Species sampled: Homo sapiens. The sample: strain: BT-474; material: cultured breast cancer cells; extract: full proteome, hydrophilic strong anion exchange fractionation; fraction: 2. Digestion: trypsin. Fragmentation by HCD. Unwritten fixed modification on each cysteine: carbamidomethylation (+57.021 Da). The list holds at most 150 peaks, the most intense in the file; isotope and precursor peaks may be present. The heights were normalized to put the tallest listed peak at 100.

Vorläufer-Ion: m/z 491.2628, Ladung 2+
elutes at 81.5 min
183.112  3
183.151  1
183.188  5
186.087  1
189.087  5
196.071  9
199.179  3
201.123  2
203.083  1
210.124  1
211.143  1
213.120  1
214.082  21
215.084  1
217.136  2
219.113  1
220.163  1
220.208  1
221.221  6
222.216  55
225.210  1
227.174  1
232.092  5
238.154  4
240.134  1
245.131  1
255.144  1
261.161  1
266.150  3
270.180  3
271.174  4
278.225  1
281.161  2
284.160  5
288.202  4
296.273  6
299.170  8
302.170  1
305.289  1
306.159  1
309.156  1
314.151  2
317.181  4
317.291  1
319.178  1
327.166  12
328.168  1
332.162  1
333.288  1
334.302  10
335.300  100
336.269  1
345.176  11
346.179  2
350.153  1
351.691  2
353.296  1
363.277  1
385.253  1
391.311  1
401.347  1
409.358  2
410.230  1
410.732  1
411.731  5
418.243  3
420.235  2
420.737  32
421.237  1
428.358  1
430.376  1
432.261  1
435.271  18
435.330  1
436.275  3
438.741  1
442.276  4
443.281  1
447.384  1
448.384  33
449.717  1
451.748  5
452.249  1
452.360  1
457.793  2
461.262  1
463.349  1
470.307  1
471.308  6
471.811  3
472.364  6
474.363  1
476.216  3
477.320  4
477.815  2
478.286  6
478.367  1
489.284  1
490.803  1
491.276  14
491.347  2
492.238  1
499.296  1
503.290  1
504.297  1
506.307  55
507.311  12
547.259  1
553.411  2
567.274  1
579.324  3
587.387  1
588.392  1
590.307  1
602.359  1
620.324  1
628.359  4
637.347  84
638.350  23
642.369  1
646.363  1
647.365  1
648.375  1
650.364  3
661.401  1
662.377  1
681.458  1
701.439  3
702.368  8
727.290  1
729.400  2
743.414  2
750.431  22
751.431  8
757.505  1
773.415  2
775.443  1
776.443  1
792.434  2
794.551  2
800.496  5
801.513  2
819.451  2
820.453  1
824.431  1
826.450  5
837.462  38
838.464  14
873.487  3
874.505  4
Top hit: [+43.0058]-TSLMAFLR - 99%
Modified residues: carbamylation on the N-terminus
Chemical formula: C43H72N12O12S
Bond coverage: 6 of 7
Species: Homo sapiens
Peak identities: 288.202 = y2; 435.271 = y3; 506.307 = y4; 637.347 = y5; 319.178 = y5^2; 750.431 = y6; 837.462 = y7; 232.092 = b2; 345.176 = b3; 476.216 = b4; 271.174 = y2-17; 418.243 = y3-17; 489.284 = y4-17; 620.324 = y5-17; 819.451 = y7-18; 410.230 = y7-18^2; 214.082 = b2-18; 327.166 = b3-18; 317.181 = a3; 183.112 = internal-SL-18; 201.123 = internal-SL; 203.083 = internal-MA; 217.136 = internal-LM-28; 219.113 = internal-AF; 245.131 = internal-LM; 261.161 = internal-FL; 314.151 = internal-SLM-18; 332.162 = internal-SLM; 350.153 = internal-MAF; 215.084 = b2-18 13C; 328.168 = b3-18 13C; 346.179 = b3 13C; 410.732 = y7-18^2 13C; 436.275 = y3 13C; 507.311 = y4 13C; 638.350 = y5 13C; 751.431 = y6 13C; 820.453 = y7-18 13C; 838.464 = y7 13C